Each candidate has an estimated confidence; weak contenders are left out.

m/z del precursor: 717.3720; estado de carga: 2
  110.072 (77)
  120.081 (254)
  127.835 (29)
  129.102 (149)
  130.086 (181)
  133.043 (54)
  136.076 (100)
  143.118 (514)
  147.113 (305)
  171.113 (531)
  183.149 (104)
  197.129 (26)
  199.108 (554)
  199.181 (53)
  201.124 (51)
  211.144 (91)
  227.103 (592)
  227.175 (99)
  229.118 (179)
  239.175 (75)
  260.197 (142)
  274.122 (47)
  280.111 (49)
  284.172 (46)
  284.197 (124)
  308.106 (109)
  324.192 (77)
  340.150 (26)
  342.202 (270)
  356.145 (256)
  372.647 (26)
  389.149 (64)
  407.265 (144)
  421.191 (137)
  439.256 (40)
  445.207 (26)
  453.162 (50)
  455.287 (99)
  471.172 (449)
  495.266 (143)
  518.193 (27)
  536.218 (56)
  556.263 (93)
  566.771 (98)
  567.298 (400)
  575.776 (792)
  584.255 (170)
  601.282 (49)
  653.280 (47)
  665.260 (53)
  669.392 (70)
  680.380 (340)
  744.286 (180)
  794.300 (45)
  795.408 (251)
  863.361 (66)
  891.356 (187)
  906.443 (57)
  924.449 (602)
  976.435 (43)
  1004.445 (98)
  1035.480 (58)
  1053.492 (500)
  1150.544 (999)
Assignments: 147.11 (y1), 260.20 (y2), 407.27 (y3), 567.30 (y4), 680.38 (y5), 795.41 (y6), 924.45 (y7), 1053.49 (y8), 1150.54 (y9), 575.78 (y9²⁺), 171.11 (b2), 284.20 (b3), 129.10 (y1-H2O), 130.09 (y1-NH3), 906.44 (y7-H2O), 1035.48 (y8-H2O), 566.77 (y9-H2O²⁺), 143.12 (a2), 183.15 (int IP-CO), 199.11 (int PE-CO), 199.18 (int LI-CO), 201.12 (int DI-CO), 211.14 (int IP), 227.10 (int PE), 227.18 (int LI), 229.12 (int DI), 274.12 (int IC[Carbamidomethyl]), 280.11 (int C[Carbamidomethyl]F-CO), 308.11 (int C[Carbamidomethyl]F), 356.15 (int PEE), 389.15 (int DIC[Carbamidomethyl]), 421.19 (int IC[Carbamidomethyl]F), 471.17 (int PEED), 518.19 (int EDIC[Carbamidomethyl]), 536.22 (int DIC[Carbamidomethyl]F), 584.26 (int PEEDI), 744.29 (int PEEDIC[Carbamidomethyl]), 120.08 (immonium F), 133.04 (immonium C(cam))
Call: GLIPEEDIC[Carbamidomethyl]FIK
Reliability: confident, 99%
PTMs: carbamidomethylation on C9
Calculated monoisotopic mass: 1432.7272 Da
Mass error: +1.6 ppm
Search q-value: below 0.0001
Protein: Deoxynucleoside triphosphate triphosphohydrolase SAMHD1 (SAMHD1, Q9Y3Z3)
Organism: Homo sapiens
Precursor neutral mass: 1432.729 Da
Residues the ladder does not order: G1-L2

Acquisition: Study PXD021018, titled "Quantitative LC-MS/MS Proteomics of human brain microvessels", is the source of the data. The sample comes from Homo sapiens. Recorded for this sample: material: brain microvessels; extract: tryptic peptides (FASP). The protease used was trypsin. The instrument in this experiment was Q Exactive HF; ions were fragmented by HCD.